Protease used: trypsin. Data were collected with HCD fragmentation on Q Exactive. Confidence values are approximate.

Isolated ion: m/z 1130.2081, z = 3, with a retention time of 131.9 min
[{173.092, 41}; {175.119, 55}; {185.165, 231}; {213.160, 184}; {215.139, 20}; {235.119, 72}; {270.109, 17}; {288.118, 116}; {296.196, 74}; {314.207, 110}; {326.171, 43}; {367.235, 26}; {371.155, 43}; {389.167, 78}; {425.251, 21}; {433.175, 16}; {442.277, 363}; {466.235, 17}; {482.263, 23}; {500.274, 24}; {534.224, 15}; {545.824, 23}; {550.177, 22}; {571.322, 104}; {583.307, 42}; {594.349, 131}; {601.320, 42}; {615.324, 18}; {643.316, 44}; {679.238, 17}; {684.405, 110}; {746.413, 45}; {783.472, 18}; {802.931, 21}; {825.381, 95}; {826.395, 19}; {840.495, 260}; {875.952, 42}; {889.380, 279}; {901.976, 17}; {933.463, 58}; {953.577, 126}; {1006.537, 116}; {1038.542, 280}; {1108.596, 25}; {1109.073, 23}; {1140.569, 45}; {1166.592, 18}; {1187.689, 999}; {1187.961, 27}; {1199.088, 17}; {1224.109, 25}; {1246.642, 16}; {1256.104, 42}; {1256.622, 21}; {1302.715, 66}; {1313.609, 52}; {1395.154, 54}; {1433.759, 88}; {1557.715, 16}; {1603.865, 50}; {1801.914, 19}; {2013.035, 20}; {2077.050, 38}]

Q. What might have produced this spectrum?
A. VITADTYDDDGFPIDM[Oxidation]GLMDPHLGVIEPGLR (0.99)

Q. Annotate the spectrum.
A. 173.092 is internal TA, 175.119 is y(1), 185.165 is a(2), 213.160 is b(2), 215.139 is internal IT, 235.119 is internal PH, 270.109 is internal TAD-H2O, 288.118 is internal TAD, 296.196 is b(3)-H2O, 314.207 is b(3), 326.171 is internal PID, 367.235 is b(4)-H2O, 389.167 is internal TADT, 425.251 is y(4)-NH3, 433.175 is internal IDM[Oxidation]G, 442.277 is y(4), 482.263 is b(5)-H2O, 500.274 is b(5), 545.824 is y(10) 2+, 571.322 is y(5), 583.307 is b(6)-H2O, 594.349 is y(11) 2+, 601.320 is b(6), 643.316 is internal PIDM[Oxidation]GL, 684.405 is y(6), 783.472 is y(7), 840.495 is y(8), 875.952 is y(16) 2+, 933.463 is y(17) 2+, 953.577 is y(9), 1006.537 is y(19)-CH4SO 2+, 1038.542 is y(19) 2+, 1187.689 is y(11), 1302.715 is y(12), 1433.759 is y(13), 1603.865 is y(15)

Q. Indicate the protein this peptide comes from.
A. DNA-directed RNA polymerase subunit Rpo1N (rpo1N, R9TC03, Methanomassiliicoccus intestinalis), residues 30 to 60.

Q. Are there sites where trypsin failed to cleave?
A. None were missed.

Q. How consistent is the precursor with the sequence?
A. Against the calculated m/z of 1130.2074, the error is +0.6 ppm.